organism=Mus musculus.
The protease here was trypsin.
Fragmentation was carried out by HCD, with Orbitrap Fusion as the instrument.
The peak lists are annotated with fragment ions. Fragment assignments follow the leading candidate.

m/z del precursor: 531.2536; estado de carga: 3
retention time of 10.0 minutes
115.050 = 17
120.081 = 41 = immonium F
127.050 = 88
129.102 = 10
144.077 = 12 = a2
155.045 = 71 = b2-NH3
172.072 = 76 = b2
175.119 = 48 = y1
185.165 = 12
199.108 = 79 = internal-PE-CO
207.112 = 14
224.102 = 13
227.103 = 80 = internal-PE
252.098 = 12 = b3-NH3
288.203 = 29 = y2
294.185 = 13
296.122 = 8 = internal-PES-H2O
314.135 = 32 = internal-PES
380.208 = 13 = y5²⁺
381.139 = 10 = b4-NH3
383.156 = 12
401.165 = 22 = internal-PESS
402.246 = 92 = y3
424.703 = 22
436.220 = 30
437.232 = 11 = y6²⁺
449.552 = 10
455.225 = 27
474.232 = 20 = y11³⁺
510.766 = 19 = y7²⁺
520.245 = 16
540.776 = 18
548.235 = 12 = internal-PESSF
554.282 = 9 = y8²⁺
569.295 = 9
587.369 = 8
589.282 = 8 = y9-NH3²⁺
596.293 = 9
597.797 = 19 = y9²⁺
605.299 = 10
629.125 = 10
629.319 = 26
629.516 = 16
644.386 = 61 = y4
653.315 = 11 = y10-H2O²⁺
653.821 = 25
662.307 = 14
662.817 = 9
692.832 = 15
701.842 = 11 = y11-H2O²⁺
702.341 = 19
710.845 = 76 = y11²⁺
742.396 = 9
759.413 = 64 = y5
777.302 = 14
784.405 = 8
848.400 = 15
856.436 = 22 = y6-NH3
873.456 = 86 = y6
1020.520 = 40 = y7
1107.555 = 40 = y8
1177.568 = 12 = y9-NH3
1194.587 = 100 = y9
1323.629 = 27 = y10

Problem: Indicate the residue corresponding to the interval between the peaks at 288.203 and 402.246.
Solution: A gap of 114.043 fits asparagine (N), residue mass 114.043.

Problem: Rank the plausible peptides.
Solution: GNPESSFNDK[GG]NLR (very high)